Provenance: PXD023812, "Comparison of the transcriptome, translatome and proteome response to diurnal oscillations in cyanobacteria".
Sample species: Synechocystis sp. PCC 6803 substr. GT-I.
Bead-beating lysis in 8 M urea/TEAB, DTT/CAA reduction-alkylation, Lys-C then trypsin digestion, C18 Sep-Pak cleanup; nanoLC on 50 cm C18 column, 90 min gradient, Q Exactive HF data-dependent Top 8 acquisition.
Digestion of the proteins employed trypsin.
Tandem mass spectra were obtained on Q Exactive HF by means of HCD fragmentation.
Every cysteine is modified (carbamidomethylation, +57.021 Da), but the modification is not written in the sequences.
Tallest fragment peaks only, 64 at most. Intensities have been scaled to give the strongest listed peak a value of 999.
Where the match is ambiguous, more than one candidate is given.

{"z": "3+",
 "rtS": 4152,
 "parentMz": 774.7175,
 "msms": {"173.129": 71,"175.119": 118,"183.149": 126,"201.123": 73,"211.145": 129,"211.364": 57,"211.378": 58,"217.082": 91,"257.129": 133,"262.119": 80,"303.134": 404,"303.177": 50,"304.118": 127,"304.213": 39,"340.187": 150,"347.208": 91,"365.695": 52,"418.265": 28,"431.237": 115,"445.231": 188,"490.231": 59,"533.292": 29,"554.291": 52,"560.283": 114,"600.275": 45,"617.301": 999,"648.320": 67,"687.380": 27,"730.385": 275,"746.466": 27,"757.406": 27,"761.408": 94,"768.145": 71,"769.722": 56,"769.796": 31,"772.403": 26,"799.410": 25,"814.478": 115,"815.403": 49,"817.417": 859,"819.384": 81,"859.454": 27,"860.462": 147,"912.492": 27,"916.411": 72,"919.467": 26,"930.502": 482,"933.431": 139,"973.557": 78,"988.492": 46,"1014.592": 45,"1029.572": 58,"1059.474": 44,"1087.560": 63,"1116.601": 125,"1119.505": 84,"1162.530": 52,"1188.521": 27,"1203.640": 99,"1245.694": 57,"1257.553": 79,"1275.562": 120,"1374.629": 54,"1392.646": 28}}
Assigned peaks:
173.129: int. SL-CO
175.119: y1
201.123: int. SL
262.119: b3
303.177: y2
365.695: y6++
431.237: y3
490.231: b5
560.283: y4
600.275: y5-NH3
617.301: y5
730.385: y6
799.410: y7-H2O
817.417: y7
819.384: b8
912.492: y8-H2O
916.411: b9-NH3
930.502: y8
933.431: b9
1029.572: y9
1116.601: y10
1119.505: b10
1203.640: y11
1275.562: b12-H2O
1374.629: b13-H2O
1392.646: b13
Call: FGGLDSLENWSSVLSLGEQQR - 0.99
Calculated mass: 2321.1288 Da
Precursor error: +0.8 ppm
Share of listed intensity explained: 59%
Measured neutral mass: 2321.131 Da